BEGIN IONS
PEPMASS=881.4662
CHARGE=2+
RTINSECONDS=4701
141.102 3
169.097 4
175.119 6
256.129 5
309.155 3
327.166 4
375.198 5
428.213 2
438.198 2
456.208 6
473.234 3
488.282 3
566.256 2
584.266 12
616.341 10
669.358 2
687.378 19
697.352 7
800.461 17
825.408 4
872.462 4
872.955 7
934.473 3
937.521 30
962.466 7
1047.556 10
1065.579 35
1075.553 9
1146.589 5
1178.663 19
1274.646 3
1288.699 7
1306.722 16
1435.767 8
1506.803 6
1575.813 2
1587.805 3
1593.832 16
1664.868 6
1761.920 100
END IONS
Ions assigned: 175.119 is y1 +R; 375.198 is y3 +AE; 488.282 is y4 +I; 616.341 is y6 +GA; 687.378 is y7 +A; 800.461 is y8 +L; 937.521 is y9 +H; 1065.579 is y10 +Q; 1178.663 is y11 +I; 1306.722 is y12 +Q; 1435.767 is y13 +E; 1506.803 is y14 +A; 1593.832 is y15 +S; 1664.868 is y16 +A; 169.097 is b2 +PA; 256.129 is b3 +S; 327.166 is b4 +A; 456.208 is b5 +E; 584.266 is b6 +Q; 697.352 is b7 +I; 825.408 is b8 +Q; 962.466 is b9 +H; 1075.553 is b10 +L; 1146.589 is b11 +A; 1274.646 is b13 +GA; 1587.805 is b16 +IAE; 1575.813 is y15-H2O; 309.155 is b4-H2O; 438.198 is b5-H2O; 566.256 is b6-H2O; 141.102 is a2; 428.213 is a5; 669.358 is a7; 934.473 is a9; 1047.556 is a10; 872.462 is parent-H2O++; 872.955 is parent-NH3++; 1761.920 is parent
Assignment: PASAEQIQHLAGAIAER (0.99)
Chemical formula: C75H124N24O25; Calculated monoisotopic mass: 1760.9169 Da; Error: +0.5 ppm; Share of listed intensity explained: 98%; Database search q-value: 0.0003; Species: Homo sapiens; Precursor neutral mass: 1760.918 Da; Order not shown by the fragments: G12-A13, A15-E16

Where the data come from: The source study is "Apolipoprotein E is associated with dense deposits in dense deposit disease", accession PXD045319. The sample comes from Homo sapiens. Conditions of this sample: material: laser-microdissected glomeruli (FFPE kidney biopsy). The enzyme used for digestion was trypsin.